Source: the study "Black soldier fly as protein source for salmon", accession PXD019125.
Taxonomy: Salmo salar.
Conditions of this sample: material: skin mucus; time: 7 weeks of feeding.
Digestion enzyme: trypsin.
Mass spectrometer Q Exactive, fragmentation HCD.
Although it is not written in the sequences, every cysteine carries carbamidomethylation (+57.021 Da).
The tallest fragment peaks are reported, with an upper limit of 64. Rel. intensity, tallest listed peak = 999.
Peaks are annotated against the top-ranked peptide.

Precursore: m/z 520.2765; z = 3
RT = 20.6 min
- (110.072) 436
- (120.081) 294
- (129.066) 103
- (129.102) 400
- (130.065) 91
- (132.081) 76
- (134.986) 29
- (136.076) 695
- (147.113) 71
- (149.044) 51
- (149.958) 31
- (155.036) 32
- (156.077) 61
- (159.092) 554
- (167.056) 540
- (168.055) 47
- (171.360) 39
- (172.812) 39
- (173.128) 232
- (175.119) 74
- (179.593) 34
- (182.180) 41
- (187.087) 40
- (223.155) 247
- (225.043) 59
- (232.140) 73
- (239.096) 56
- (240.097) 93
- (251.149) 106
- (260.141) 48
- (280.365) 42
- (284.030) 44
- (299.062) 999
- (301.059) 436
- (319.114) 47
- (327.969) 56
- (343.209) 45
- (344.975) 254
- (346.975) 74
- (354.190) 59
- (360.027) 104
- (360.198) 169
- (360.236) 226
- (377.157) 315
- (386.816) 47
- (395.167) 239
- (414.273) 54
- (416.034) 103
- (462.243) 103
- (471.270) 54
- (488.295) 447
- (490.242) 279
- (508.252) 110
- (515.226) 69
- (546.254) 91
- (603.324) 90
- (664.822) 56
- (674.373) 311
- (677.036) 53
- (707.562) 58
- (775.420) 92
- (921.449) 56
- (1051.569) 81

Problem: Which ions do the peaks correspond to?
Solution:
y1 147.113
y3 360.236
y4 488.295
y5 674.373
y6 775.420
y8 1051.569
b3 395.167
b4 508.252
y1-H2O 129.102
y3-NH3 343.209
y4-NH3 471.270
y7-NH3 921.449
b2-H2O 240.097
b3-H2O 377.157
b4-H2O 490.242
b5-H2O 603.324
HI-CO internal 223.155
HI internal 251.149
immonium H 110.072
immonium Y 136.076
immonium W 159.092

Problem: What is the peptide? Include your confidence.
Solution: EQHIIYTWQGRK (confidence 99%)

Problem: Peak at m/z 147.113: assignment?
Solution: That's y1 at m/z 147.113, in other words the last residue (K), charge 1+.

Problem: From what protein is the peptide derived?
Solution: Gelsolin (LOC106584171, A0A1S3PAL0), residues 429 to 440.